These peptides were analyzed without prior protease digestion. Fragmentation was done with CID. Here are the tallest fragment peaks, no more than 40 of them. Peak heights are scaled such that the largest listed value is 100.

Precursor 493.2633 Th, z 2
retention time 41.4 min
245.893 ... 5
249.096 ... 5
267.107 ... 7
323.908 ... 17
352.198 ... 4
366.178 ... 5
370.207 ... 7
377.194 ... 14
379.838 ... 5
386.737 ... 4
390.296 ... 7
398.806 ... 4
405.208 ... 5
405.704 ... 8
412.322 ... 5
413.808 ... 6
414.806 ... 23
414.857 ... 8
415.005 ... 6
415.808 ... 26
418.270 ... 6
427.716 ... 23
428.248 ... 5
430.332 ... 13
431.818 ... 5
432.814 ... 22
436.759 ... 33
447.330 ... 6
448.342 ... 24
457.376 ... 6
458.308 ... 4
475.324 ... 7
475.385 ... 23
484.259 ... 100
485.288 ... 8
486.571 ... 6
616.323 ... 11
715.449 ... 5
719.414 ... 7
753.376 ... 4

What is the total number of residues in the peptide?
It has 8 residues.

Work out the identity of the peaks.
- b2-H2O, 249.096
- b2, 267.107
- y3-H2O, 352.198
- b3, 366.178
- y3, 370.207
- b6++, 377.194
- b7++, 427.716
- p-H2O++, 484.259
- b5, 616.323
- y6, 719.414
- b6, 753.376

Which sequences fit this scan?
HEVLHHTL
Reliability: 0.98

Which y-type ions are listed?
y3 and y6.

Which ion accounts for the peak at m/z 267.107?
m/z 267.107 = b2; the first 2 residues (HE), charge 1+.

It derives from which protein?
eIF-2-alpha kinase GCN2 (EIF2AK4, Q9P2K8), residues 1012 to 1019.